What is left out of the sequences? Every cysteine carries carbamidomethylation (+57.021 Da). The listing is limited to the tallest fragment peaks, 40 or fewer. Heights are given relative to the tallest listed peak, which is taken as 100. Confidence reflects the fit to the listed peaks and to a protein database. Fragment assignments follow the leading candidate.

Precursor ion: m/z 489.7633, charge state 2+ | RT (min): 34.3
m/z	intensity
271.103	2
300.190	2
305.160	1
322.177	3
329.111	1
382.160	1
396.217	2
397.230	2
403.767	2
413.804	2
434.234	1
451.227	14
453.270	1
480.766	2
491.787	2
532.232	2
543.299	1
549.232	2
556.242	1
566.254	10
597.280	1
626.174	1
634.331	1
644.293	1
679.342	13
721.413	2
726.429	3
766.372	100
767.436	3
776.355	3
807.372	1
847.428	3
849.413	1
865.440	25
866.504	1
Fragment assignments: 300.190 b3, 305.160 y2-NH3, 451.227 y3, 480.766 precursor-H2O++, 549.232 y4-NH3, 566.254 y4, 679.342 y5, 766.372 y6, 847.428 y7-H2O, 865.440 y7
ID: IVSLDQ(deam)FR
Probability correct: 99%
Modifications: deamidation on Q6; Chemical formula: C44H71N11O14; Share of listed intensity explained: 81%; Bonds covered: 5 of 7; Species: Caulobacter vibrioides; Neutral mass: 977.512 Da; Stretches of unproven order: Q6-R8

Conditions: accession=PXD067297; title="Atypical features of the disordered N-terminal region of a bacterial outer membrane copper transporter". Sample source (organism): Caulobacter vibrioides NA1000. Conditions of this sample: strain: NA1000; medium: PYE. Enzyme: trypsin. Spectra from timsTOF Pro.